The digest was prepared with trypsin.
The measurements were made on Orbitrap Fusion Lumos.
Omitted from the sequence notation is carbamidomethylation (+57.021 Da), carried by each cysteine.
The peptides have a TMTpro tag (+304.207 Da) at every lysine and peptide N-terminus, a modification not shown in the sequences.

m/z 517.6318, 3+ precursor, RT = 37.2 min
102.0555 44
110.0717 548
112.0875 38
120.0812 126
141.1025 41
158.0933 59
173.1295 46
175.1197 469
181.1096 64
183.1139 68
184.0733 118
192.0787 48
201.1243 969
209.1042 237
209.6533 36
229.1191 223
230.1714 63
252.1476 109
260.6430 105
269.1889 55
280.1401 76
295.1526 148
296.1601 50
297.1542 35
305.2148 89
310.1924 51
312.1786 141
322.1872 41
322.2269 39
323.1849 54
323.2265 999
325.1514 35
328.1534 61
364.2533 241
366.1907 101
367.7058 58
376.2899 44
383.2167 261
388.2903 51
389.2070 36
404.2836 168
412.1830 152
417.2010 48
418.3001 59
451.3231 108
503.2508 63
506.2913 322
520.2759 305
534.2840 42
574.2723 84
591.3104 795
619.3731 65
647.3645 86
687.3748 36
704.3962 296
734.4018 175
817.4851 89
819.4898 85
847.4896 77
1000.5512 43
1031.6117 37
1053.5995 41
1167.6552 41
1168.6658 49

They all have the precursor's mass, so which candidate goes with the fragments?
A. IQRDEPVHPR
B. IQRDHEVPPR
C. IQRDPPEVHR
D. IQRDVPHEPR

Best fit: C

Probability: 0.98
Labelled peaks: 102.0555: imm. E, 110.0717: imm. H, 112.0875: imm. R-NH3, 158.0933: y1-NH3, 175.1197: y1, 295.1526: y2-NH3, 305.2148: whole tag, 312.1786: y2, 367.7058: y6++, 418.3001: b1, 506.2913: b6++, 734.4018: y6, 817.4851: b4